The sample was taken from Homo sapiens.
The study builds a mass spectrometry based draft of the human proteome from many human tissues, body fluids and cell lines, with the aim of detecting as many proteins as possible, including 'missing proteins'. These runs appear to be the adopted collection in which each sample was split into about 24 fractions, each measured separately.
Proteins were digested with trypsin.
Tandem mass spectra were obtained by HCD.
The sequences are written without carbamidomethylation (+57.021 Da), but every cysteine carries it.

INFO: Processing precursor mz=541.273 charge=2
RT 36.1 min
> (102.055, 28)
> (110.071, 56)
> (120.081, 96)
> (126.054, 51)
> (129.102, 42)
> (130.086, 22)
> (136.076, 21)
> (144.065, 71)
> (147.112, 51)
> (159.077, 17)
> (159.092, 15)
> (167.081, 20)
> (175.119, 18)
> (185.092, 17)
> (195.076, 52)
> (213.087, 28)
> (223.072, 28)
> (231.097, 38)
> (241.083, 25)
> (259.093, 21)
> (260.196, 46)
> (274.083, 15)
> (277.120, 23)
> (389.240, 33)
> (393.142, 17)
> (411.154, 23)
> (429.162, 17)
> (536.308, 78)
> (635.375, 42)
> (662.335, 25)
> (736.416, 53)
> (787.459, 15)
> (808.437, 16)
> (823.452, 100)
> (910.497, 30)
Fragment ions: 102.055 (E immonium), 120.081 (F immonium), 129.102 (y1-H2O+), 130.086 (y1-NH3+), 144.065 (a1+), 147.112 (y1+), 231.097 (a2+), 241.083 (b2-H2O+), 259.093 (b2+), 260.196 (y2+), 277.120 (int FE), 389.240 (y3+), 429.162 (b4-H2O+), 536.308 (y4+), 635.375 (y5+), 736.416 (y6+), 823.452 (y7+), 910.497 (y8+)
Likeliest peptide: [Acetyl]-ESSTVFELK, probability 0.99
Modifications: acetylation on the N-terminus; Calculated mass: 1080.5339 Da; Source protein: Elongin-B (ELOB, Q15370); Position in protein: 20-28; Organism: Homo sapiens; Measured neutral mass: 1080.531 Da